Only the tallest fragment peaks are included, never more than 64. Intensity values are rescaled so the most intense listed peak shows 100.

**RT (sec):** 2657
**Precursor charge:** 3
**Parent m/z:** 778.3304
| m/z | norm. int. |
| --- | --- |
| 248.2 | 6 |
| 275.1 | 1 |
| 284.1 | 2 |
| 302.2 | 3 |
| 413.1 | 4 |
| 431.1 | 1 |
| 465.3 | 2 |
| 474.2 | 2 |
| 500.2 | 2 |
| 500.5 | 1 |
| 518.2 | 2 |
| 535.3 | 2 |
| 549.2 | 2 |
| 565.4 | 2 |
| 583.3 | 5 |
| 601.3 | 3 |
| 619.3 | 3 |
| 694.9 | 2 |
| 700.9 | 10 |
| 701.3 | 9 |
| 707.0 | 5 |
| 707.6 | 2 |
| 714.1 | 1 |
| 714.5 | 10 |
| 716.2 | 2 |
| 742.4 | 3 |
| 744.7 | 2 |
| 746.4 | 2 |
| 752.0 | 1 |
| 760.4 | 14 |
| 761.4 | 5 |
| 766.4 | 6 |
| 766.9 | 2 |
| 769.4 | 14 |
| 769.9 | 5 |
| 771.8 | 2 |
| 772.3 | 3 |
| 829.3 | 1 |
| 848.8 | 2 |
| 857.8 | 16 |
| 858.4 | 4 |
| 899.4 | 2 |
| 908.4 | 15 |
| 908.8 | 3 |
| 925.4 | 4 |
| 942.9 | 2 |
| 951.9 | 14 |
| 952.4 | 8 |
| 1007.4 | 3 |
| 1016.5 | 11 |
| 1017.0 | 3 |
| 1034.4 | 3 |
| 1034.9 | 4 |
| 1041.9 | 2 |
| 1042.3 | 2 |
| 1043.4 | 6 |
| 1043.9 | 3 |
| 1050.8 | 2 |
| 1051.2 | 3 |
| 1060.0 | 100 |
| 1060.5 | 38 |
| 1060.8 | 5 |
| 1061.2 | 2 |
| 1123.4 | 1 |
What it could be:
1. TLSESTGDGSSSTDDSKEWDTK (0.99)
PTMs: none | Calculated monoisotopic mass: 2331.9826 Da | Precursor mass error: -5.7 ppm | Intensity explained: 46% | Bond coverage: 7 of 21 | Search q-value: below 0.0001 | Taxon: Prymnesium parvum | Precursor neutral mass: 2331.969 Da
Peaks accounted for:
y2: 248.2
b3: 302.2
b4-H2O: 413.1
b5-H2O: 500.2
b6-H2O: 601.3
b6: 619.3
y14++: 771.8
y16++: 857.8
y17++: 908.4
y18++: 951.9
y19++: 1016.5
b20++: 1043.4
y20++: 1060.0

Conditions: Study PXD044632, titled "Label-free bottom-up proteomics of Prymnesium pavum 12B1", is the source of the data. The origin of the sample is Prymnesium parvum. Sample conditions: strain: 12B1; material: lyophilized cell pellet; extract: tryptic peptides (urea/SDS lysate). Protein cleavage by trypsin. The mass spectrometer used was Orbitrap Fusion, with CID as the fragmentation method. Low-resolution MS/MS; allow 0.5 m/z on fragment masses.